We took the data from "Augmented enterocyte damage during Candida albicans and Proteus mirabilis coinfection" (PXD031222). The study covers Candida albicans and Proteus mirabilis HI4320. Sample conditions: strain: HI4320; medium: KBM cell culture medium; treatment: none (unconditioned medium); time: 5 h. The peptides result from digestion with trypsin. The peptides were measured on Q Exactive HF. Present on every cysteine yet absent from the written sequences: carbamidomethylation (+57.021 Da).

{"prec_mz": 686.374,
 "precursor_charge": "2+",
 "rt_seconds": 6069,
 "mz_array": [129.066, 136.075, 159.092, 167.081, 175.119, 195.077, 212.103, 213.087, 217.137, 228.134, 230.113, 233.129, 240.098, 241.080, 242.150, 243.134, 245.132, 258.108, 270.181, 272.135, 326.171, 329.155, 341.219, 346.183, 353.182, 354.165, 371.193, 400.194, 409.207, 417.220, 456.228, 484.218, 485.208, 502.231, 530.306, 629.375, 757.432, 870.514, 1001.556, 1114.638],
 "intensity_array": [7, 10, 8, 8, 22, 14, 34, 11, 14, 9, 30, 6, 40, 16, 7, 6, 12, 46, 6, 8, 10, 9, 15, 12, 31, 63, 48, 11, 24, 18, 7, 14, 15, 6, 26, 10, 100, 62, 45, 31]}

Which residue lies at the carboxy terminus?
Arginine [R].

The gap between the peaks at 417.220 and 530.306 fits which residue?
A difference of 113.086 is observed; it matches leucine or isoleucine (L/I), residue mass 113.084.

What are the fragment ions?
129.066 → internal AG
175.119 → y1
217.137 → internal LM-CO
228.134 → internal AGV
230.113 → a2
240.098 → b2-H2O
241.080 → b2-NH3
242.150 → internal LAG
243.134 → internal EL
245.132 → internal LM
258.108 → b2
270.181 → internal GVI
272.135 → y2-NH3
329.155 → y3-NH3
341.219 → internal LAGV
346.183 → y3
353.182 → b3-H2O
354.165 → b3-NH3
371.193 → b3
400.194 → y4-NH3
417.220 → y4
484.218 → b4-H2O
485.208 → b4-NH3
502.231 → b4
530.306 → y5
629.375 → y6
757.432 → y8
870.514 → y9
1001.556 → y10
1114.638 → y11

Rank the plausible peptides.
1. QELMLAGVIAGNR	high, 99%

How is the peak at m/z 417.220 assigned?
The ion at m/z 417.220 is y4, corresponding to the last 4 residues (AGNR), charge 1+.

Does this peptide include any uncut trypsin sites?
None present.